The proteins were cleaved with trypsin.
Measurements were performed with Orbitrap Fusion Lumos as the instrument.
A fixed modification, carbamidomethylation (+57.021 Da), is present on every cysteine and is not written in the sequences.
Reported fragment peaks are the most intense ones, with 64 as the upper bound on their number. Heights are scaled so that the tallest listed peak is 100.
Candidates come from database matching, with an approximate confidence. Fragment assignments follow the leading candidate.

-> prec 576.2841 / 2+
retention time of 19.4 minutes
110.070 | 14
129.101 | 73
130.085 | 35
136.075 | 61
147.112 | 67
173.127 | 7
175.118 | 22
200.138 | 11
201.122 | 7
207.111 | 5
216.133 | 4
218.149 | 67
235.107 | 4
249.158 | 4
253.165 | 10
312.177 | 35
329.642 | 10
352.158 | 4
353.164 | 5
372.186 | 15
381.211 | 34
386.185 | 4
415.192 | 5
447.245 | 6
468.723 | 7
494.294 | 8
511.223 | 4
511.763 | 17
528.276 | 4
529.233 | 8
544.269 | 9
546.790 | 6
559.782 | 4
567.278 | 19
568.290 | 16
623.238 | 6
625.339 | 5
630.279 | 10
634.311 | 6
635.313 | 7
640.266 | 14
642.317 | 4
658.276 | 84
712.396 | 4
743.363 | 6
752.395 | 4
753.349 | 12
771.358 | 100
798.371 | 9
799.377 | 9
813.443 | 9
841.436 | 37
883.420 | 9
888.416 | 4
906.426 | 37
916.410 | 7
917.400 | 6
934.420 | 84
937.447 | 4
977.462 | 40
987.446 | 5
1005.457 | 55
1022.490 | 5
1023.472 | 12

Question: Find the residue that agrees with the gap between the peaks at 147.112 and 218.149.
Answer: The interval measures 71.037 and matches alanine (A), residue mass 71.037.

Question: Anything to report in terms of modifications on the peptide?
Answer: The answer is no.

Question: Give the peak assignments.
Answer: y1-H2O (129.101) | y1-NH3 (130.085) | imm Y (136.075) | y1 (147.112) | y2-H2O (200.138) | y2-NH3 (201.122) | int YA-CO (207.111) | y2 (218.149) | int YA (235.107) | b5++ (329.642) | y3 (381.211) | b6++ (386.185) | b3 (415.192) | y7++ (447.245) | y4 (494.294) | b4-H2O (511.223) | y8++ (511.763) | b4 (529.233) | precursor-H2O++ (567.278) | a5 (630.279) | b5-H2O (640.266) | b5 (658.276) | a6 (743.363) | b6-H2O (753.349) | b6 (771.358) | a7 (906.426) | b7-H2O (916.410) | b7-NH3 (917.400) | b7 (934.420) | a8 (977.462) | b8-H2O (987.446) | b8 (1005.457)

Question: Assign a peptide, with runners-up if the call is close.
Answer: EERNEIYAK
Est. probability: 0.99

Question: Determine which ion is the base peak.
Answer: The ion at m/z 771.358 is b6, corresponding to the first 6 residues (EERNEI), charge 1+.

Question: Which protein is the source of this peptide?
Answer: Chaperone protein ClpB (clpB, A5FED1), residues 448 to 456.